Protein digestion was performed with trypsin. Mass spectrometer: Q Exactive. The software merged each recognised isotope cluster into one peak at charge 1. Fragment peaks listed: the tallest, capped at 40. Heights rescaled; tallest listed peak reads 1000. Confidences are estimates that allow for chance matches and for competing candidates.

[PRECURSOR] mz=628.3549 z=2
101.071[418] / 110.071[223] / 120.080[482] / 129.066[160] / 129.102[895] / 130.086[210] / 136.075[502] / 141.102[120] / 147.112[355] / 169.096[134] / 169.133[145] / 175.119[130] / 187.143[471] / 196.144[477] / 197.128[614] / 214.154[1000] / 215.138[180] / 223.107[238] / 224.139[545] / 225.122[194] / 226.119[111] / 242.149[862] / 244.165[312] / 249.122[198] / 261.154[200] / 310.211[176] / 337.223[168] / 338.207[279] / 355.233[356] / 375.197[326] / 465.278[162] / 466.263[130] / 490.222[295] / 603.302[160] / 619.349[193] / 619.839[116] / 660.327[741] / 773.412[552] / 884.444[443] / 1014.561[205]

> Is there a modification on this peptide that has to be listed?
None.

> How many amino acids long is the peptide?
11 residues.

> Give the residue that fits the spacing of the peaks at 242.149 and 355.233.
The observed gap, 113.084, agrees with the residue mass of leucine or isoleucine (L/I), 113.084.

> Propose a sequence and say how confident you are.
QLIQLGLDNNK
Match probability: 0.99

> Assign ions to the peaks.
147.112 y1; 261.154 y2; 375.197 y3; 490.222 y4; 603.302 y5; 660.327 y6; 773.412 y7; 1014.561 y9; 242.149 b2; 355.233 b3; 129.102 y1-H2O; 130.086 y1-NH3; 884.444 y8-NH3; 224.139 b2-H2O; 225.122 b2-NH3; 337.223 b3-H2O; 338.207 b3-NH3; 465.278 b4-H2O; 466.263 b4-NH3; 101.071 a1; 214.154 a2; 619.349 precursor-H2O++; 619.839 precursor-NH3++

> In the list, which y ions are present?
y1, y2, y3, y4, y5, y6, y7 and y9.

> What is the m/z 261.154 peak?
m/z 261.154 represents y2, namely the last 2 residues (NK), charge 1+.

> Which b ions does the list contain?
b2 and b3.

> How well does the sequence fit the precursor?
theoretical_mz=628.3539; error=+1.6 ppm.